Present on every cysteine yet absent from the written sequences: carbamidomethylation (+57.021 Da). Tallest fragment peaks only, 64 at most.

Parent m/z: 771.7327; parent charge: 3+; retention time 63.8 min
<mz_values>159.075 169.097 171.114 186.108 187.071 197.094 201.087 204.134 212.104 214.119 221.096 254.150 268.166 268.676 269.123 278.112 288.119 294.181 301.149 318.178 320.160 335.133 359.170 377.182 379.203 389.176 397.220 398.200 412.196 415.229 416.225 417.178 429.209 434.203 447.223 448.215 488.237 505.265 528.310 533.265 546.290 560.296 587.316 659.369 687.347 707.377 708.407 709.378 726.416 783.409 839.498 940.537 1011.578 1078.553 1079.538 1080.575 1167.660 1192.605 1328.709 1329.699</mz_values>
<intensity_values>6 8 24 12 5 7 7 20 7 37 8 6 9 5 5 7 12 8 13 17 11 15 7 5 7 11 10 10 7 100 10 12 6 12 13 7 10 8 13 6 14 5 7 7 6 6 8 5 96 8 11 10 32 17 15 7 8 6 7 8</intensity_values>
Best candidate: VATGEAGGITQHIGAYQIVENGK, probability 0.90
Modifications: none | Molecular formula: C100H161N29O34 | Calculated mass: 2312.1761 Da | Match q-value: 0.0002 | Species: Streptococcus pneumoniae | Measured neutral mass: 2312.176 Da
Peaks accounted for:
171.114	b_2
204.134	y_2
254.150	b_3-H2O
301.149	y_3-NH3
318.178	y_3
429.209	y_4-H2O
447.223	y_4
546.290	y_5
587.316	y_11-H2O²⁺
659.369	y_6
1078.553	y_10
1328.709	y_12
Another precursor seems to contribute: VNYGVATIPTLPNGK (2+), giving b_2 214.119, b_3 377.182, y_4 415.229, b_4 434.203, y_7 726.416, y_8 839.498

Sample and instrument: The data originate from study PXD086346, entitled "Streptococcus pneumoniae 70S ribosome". Origin (species): Streptococcus pneumoniae TIGR4. The study checks for ribosomal protein bL27 and its N-terminal processing in purified 70S ribosomes of Streptococcus pneumoniae. Ribosomes from wild-type TIGR4 are compared with those from a TIGR4 mutant lacking the Prp protease, one run each. Conditions of this sample: strain: TIGR4; material: purified 70S ribosome; extract: in-gel trypsin digest, three gel slices. Peptides were generated by digestion with trypsin. Run on Q Exactive HF.